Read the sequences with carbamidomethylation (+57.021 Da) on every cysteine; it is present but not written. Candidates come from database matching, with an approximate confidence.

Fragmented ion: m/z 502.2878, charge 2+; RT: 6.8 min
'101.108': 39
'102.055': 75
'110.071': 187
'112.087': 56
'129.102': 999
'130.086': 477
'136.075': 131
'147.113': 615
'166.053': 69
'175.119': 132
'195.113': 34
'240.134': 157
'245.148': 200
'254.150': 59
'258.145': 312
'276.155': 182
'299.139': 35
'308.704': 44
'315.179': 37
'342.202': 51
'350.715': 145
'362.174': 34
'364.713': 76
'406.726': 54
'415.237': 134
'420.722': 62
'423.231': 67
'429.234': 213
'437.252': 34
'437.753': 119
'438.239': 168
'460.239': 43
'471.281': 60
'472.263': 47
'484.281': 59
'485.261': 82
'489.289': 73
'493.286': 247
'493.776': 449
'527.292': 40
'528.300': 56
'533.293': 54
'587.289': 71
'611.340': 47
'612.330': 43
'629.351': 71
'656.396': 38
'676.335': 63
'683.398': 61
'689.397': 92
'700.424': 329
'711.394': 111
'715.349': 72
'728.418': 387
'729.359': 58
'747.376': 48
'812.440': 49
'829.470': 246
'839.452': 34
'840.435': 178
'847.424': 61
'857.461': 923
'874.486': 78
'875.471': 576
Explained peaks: 147.113 = y1 +K, 276.155 = y2 +E, 533.293 = y5 +GTV, 689.397 = y6 +R, 875.471 = y7 +W, 438.239 = y7(2+), 315.179 = b2 +KW, 471.281 = b3 +R, 528.300 = b4 +G, 629.351 = b5 +T, 728.418 = b6 +V, 364.713 = b6(2+), 857.461 = b7 +E, 429.234 = b7(2+), 129.102 = y1-H2O, 130.086 = y1-NH3, 258.145 = y2-H2O, 611.340 = b5-H2O, 612.330 = b5-NH3, 711.394 = b6-NH3, 839.452 = b7-H2O, 840.435 = b7-NH3, 420.722 = b7-NH3(2+), 101.108 = a1, 700.424 = a6, 829.470 = a7, 493.286 = precursor-H2O(2+), 493.776 = precursor-NH3(2+), 102.055 = imm. E, 112.087 = imm. R-NH3
Hits:
  KWRGTVEK | very strong
Chemical formula: C45H74N14O12; Theoretical neutral mass: 1002.5611 Da; Precursor error: -0.0 ppm; Matched intensity: 73%; Bonds covered: 7 of 7; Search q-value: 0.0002

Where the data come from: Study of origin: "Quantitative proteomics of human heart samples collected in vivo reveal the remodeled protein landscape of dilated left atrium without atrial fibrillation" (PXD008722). Derived from Homo sapiens. Deep label-free proteomics of cardiac biopsies taken during mitral valve surgery from patients with mitral valve regurgitation and dilated left atrium but no atrial fibrillation, comparing right atrium, left atrium and left ventricle. These runs cover only right atrial biopsies from three individuals, each pre-fractionated into 12 high-pH fractions. Protease: trypsin. Fragmentation by HCD; spectra measured on Q Exactive.